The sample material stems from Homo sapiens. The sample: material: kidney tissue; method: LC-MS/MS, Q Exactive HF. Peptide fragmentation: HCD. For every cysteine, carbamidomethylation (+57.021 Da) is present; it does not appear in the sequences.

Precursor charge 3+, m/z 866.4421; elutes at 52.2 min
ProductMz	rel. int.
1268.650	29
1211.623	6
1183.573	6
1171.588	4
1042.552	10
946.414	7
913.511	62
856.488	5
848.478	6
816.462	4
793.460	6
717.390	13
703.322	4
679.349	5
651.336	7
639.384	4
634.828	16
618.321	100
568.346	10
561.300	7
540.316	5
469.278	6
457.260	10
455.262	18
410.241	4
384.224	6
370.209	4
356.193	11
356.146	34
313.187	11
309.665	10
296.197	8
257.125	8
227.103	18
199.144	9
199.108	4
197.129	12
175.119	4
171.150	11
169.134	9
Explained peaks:
- 618.32: y(6)
- 309.67: y(6)++
- 717.39: y(7)
- 816.46: y(8)
- 913.51: y(9)
- 457.26: y(9)++
- 1042.55: y(10)
- 1171.59: y(11)
- 1268.65: y(12)
- 634.83: y(12)++
- 199.14: b(2)
- 313.19: b(3)
- 384.22: b(4)
- 455.26: b(5)
- 568.35: b(6)
- 639.38: b(7)
- 793.46: b(9)-H2O
- 171.15: a(2)
- 169.13: int. PV-CO
- 197.13: int. PV
- 199.11: int. EP-CO
- 227.10: int. EP
- 257.13: int. NAA
- 296.20: int. PVV
- 356.15: int. EPE
- 356.19: int. VNAA
- 370.21: int. NAAI
- 651.34: int. PEEPVV
Top candidate: VVNAAIATASSASGEPEEPVVPSTTRG
Conf.: 99%
Formula: C109H181N31O42
Monoisotopic mass: 2596.2980 Da
Cleavages seen: 13 of 26
Source protein: Spectrin beta chain, non-erythrocytic 2 (SPTBN2, O15020)
Species: Homo sapiens
Residues whose order the peaks leave open: T8-E15, P22-G27